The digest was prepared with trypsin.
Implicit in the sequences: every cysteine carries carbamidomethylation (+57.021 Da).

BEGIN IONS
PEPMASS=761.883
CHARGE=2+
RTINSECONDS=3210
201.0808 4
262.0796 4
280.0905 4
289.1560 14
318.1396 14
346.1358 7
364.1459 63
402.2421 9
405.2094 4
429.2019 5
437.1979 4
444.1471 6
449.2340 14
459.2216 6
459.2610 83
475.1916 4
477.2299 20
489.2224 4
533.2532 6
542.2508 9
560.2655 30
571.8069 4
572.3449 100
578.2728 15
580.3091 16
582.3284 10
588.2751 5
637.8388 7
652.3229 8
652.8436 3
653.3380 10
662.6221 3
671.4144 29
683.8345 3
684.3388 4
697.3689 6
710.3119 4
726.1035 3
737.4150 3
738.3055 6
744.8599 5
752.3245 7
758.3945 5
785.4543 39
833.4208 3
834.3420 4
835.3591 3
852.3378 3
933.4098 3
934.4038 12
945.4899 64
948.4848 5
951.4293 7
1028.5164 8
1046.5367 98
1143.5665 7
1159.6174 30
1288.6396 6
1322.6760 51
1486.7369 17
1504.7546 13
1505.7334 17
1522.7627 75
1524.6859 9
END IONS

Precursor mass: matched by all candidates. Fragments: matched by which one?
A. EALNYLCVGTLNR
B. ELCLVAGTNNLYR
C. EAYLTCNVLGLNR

C, namely EAYLTCNVLGLNR. The b and y ion matches total 3 for A, 1 for B and 16 for C.

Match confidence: 0.99
Marked peaks: 289.1560 y2+, 346.1358 b3-H2O+, 364.1459 b3+, 402.2421 y3+, 449.2340 a4+, 459.2216 b4-H2O+, 459.2610 y4+, 475.1916 int TCNV, 477.2299 b4+, 560.2655 b5-H2O+, 571.8069 y10-NH3++, 572.3449 y5+, 578.2728 b5+, 580.3091 y10++, 652.8436 y11-H2O++, 653.3380 y11-NH3++, 671.4144 y6+, 697.3689 y12++, 710.3119 a6+, 738.3055 b6+, 785.4543 y7+, 834.3420 b7-H2O+, 852.3378 b7+, 933.4098 b8-H2O+, 934.4038 b8-NH3+, 945.4899 y8+, 951.4293 b8+, 1028.5164 y9-H2O+, 1046.5367 y9+, 1159.6174 y10+, 1322.6760 y11+, 1522.7627 p+